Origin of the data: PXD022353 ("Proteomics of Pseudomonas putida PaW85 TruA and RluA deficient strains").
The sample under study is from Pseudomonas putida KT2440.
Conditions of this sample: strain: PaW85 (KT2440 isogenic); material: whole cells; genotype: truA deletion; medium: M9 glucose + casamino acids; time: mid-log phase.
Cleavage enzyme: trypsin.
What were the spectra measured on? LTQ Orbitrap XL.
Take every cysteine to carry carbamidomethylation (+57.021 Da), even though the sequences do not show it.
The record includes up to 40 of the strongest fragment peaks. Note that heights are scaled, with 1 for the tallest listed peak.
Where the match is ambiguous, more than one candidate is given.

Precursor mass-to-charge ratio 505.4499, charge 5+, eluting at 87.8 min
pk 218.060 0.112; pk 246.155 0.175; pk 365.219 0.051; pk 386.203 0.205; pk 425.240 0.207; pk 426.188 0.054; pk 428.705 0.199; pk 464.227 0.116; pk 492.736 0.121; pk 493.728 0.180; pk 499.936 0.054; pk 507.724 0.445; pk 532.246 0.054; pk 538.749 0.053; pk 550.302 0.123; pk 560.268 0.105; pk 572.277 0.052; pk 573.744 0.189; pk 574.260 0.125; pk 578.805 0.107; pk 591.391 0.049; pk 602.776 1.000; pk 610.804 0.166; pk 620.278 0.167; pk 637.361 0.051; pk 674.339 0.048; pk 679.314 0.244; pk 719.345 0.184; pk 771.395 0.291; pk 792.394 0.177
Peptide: QRGTEFHAGYGVGM[+15.9949]GKDHTLFAK
Estimated confidence: 90%
Mods: oxidation on M14 | Calculated mass: 2522.2125 Da | Precursor mass error: +0.3 ppm | Intensity explained: 42% | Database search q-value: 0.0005 | From protein: Large ribosomal subunit protein bL27 (rpmA, Q88Q09) | Residues: 40-62 | Protein's organism: Pseudomonas putida | Observed mass: 2522.213 Da
Peak labels:
m/z 602.776: b11++
m/z 428.705: b7++
m/z 719.345: b6
m/z 610.804: y11++
m/z 574.260: b10++
m/z 492.736: b9++
m/z 464.227: b8++
m/z 578.805: y11-CH4SO++
m/z 572.277: b5
m/z 365.219: y3